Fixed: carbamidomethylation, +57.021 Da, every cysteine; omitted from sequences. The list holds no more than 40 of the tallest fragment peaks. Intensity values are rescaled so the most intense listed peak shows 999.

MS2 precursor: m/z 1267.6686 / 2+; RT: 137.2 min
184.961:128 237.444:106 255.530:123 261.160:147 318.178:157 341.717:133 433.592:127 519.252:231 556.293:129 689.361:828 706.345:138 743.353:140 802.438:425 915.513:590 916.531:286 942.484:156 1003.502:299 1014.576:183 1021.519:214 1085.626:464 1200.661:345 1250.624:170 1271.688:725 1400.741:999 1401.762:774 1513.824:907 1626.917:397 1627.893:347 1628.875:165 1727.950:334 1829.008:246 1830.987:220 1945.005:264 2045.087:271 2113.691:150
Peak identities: 519.252 is y4 | 689.361 is y6 | 802.438 is y7 | 915.513 is y8 | 1014.576 is y9 | 1085.626 is y10 | 1200.661 is y11 | 1271.688 is y12 | 1400.741 is y13 | 1513.824 is y14 | 1626.917 is y15 | 1727.950 is y16 | 1829.008 is y17 | 2045.087 is y19 | 261.160 is b2 | 318.178 is b3 | 706.345 is b7 | 1021.519 is b10 | 1003.502 is b10-18
Possible peptides:
#1 FLGATTDTTLLEADAVLLGLQESR, probability 0.99
Mods: none
Explained intensity: 70%
Backbone bonds with an ion: 16 of 23
From protein: 28S ribosomal protein S28, mitochondrial isoform X2 (Mrps28, A0A8C2MIG0)
Position in protein: 152-175
Species: Cricetulus griseus
Observed mass: 2533.323 Da
Stretches of unproven order: F1-L2, A4-T5, T6-D7, G19-L20, Q21-R24

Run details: The sample was taken from Cricetulus griseus. Conditions of this sample: strain: CHO-K1 (monoclonal antibody producing); material: cells; medium: SFM-II; treatment: temperature shift to 31 °C. The digestion used trypsin. Recorded with HCD fragmentation (instrument: Orbitrap Eclipse).